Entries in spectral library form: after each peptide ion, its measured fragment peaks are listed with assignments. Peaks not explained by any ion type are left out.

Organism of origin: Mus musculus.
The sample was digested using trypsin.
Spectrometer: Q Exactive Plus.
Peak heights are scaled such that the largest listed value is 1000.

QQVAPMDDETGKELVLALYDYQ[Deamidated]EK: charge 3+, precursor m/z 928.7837
1771.908 = 49 [y15 13C],
1770.903 = 39 [y15],
1669.889 = 46 [y14],
1484.760 = 234 [y12],
1412.611 = 54 [b13-NH3],
1355.708 = 260 [y11],
1328.649 = 39 [y23++],
1242.631 = 302 [y10],
1215.062 = 60 [y21++],
1179.561 = 231 [y20++],
1155.481 = 48 [b11-NH3],
1154.493 = 46 [b11-H2O],
1143.552 = 640 [y9],
1097.463 = 113 [b10-H2O],
1030.470 = 656 [y8],
996.410 = 103 [b9-H2O],
959.431 = 392 [y7],
867.365 = 59 [b8-H2O],
846.353 = 531 [y6],
752.336 = 38 [b7-H2O],
689.245 = 42 [int PMDDET],
683.287 = 197 [y5],
637.321 = 31 [b6-H2O],
588.195 = 109 [int PMDDE],
568.258 = 415 [y4],
459.151 = 177 [int PMDD],
427.232 = 42 [b4],
410.206 = 224 [b4-NH3],
409.218 = 518 [b4-H2O],
405.198 = 133 [y3],
387.187 = 109 [y3-H2O],
356.191 = 177 [b3],
344.128 = 49 [int PMD],
342.203 = 38 [int ELV],
339.166 = 1000 [b3-NH3],
338.183 = 276 [b3-H2O],
315.166 = 32 [int GKE],
284.197 = 45 [int VLA],
279.098 = 38 [int YD],
276.155 = 212 [y2],
268.165 = 32 [int VAP],
258.145 = 145 [y2-H2O],
257.124 = 318 [b2],
243.132 = 41 [int EL],
240.098 = 639 [b2-NH3],
239.114 = 310 [b2-H2O],
228.134 = 36 [int QV],
213.159 = 61 [int LV]
Chance of being right: 0.99